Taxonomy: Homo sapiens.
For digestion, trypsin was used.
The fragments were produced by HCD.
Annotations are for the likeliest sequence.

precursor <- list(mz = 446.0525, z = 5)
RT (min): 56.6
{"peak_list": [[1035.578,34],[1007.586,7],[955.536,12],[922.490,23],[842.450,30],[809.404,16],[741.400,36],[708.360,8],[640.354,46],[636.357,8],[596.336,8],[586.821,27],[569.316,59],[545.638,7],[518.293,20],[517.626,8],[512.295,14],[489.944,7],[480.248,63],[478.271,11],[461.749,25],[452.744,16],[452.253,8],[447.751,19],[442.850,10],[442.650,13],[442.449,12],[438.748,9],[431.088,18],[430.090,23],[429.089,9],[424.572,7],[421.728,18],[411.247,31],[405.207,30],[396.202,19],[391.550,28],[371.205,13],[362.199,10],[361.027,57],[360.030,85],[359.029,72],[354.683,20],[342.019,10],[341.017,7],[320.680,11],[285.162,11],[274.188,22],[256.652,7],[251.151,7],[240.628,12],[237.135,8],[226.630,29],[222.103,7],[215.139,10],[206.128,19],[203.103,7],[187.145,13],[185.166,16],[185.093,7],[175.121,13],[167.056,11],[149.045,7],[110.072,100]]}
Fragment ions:
- y1, 175.121
- y2, 274.188
- y3, 411.247
- y3 2+, 206.128
- y4, 512.295
- y4 2+, 256.652
- y5, 569.316
- y5 2+, 285.162
- y6, 640.354
- y6 2+, 320.680
- y7, 741.400
- y7 2+, 371.205
- y8, 842.450
- y8 2+, 421.728
- y9, 955.536
- y9 2+, 478.271
- y11 2+, 596.336
- b3, 480.248
- b3 2+, 240.628
- b5, 708.360
- b5 2+, 354.683
- b6, 809.404
- b6 2+, 405.207
- b7, 922.490
- b7 2+, 461.749
- b8, 1035.578
- b8 2+, 518.293
- b9 2+, 586.821
- b9 3+, 391.550
- b10 2+, 636.357
- b10 3+, 424.572
- y7-H2O 2+, 362.199
- b6-H2O 2+, 396.202
- b7-H2O 2+, 452.744
- a3, 452.253
- a8, 1007.586
- parent-H2O 5+, 442.449
- parent-NH3 5+, 442.650
- TT-H2O internal, 185.093
- TI-CO internal, 187.145
- TT internal, 203.103
- TI internal, 215.139
- HV internal, 237.135
- HI internal, 251.151
- imm(H), 110.072
- parent-NH3 5+ isotope, 442.850
Possible sequences:
  RWHIDTILHVLTTAGTHVR, firm
Chemical formula: C100H160N32O26
Bonds covered: 15 of 18
Taxon: Homo sapiens
Order taken from the database: R1-H3, I4-D5